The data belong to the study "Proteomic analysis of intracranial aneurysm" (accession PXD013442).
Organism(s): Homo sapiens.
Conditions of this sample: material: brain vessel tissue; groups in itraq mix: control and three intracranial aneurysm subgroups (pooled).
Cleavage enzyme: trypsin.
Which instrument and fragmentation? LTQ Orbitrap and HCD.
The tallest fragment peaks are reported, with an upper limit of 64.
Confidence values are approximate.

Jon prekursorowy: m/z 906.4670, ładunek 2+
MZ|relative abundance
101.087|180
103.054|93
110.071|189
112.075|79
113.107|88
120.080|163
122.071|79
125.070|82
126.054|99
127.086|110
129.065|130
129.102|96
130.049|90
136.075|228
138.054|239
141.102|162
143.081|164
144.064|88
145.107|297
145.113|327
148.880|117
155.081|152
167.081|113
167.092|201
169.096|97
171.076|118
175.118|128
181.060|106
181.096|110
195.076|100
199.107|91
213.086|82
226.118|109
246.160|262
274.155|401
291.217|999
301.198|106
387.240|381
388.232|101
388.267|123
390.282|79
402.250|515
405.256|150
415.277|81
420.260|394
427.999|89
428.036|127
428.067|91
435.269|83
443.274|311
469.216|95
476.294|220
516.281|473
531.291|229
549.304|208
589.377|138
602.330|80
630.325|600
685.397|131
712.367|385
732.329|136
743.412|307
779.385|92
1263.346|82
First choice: (+144.10)-EIENLTQQYEEK(+144.10)
Chance of being right: 0.99
Elemental formula: C73[13C]6H126N18[15N]2O28; Calculated mass: 1810.9192 Da; Cleavages seen: 9 of 11; Protein: Myosin-11 (MYH11, P35749); Residues: 1400-1411; Organism: Homo sapiens; Measured neutral mass: 1810.919 Da; Residues the ladder does not order: T6-Q8
What each peak is: 136.075: immonium Y, 246.160: a1, 274.155: b1, 291.217: y1, 387.240: b2, 402.250: y2-H2O, 420.260: y2, 516.281: b3, 531.291: y3-H2O, 549.304: y3, 602.330: a4, 630.325: b4, 712.367: y4, 743.412: b5